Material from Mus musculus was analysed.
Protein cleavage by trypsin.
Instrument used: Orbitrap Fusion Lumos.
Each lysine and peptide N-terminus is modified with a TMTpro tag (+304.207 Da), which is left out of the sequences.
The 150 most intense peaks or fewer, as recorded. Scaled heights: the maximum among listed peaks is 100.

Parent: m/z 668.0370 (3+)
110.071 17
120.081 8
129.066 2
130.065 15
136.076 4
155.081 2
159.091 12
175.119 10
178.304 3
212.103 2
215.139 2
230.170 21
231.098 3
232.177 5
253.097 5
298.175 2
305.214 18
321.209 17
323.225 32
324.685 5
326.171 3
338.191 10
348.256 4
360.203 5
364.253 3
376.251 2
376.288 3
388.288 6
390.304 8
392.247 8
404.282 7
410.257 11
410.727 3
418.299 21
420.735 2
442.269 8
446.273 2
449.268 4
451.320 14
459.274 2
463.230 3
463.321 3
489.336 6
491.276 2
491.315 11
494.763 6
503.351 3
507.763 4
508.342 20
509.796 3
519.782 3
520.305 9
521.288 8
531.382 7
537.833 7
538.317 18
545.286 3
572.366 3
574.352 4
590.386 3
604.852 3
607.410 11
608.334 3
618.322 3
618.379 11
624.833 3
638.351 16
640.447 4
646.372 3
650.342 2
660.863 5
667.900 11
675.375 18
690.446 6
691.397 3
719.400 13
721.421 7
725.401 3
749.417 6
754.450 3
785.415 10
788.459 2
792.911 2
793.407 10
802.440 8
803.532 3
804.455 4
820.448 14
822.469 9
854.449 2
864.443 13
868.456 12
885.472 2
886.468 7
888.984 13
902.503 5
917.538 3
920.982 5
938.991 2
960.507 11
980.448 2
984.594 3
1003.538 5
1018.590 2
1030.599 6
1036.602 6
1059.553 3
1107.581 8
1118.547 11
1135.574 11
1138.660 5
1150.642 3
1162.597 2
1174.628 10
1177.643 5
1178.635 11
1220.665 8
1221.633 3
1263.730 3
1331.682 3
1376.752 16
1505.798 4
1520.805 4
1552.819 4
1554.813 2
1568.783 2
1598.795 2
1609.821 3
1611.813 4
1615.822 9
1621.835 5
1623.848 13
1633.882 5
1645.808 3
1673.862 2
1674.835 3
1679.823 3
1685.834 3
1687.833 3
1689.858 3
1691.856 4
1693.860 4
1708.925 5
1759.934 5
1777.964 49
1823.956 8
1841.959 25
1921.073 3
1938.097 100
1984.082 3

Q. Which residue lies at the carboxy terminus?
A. Residue: lysine (K).

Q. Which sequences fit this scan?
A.
- LAEMDRDLM[Oxidation]VGK (0.99)

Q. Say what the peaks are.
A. 451.320: y1 | 508.342: y2 | 607.410: y3 | 754.450: y4 | 1138.660: y7 | 792.911: y11(2+) | 418.299: b1 | 489.336: b2 | 618.379: b3 | 749.417: b4 | 864.443: b5 | 1135.574: b7 | 624.833: b8(2+) | 491.315: y2-17 | 690.446: y4-64 | 803.532: y5-64 | 1520.805: y11-64 | 1118.547: b7-17 | 390.304: a1 | 590.386: a3 | 721.421: a4 | 1107.581: a7 | 305.214: whole tag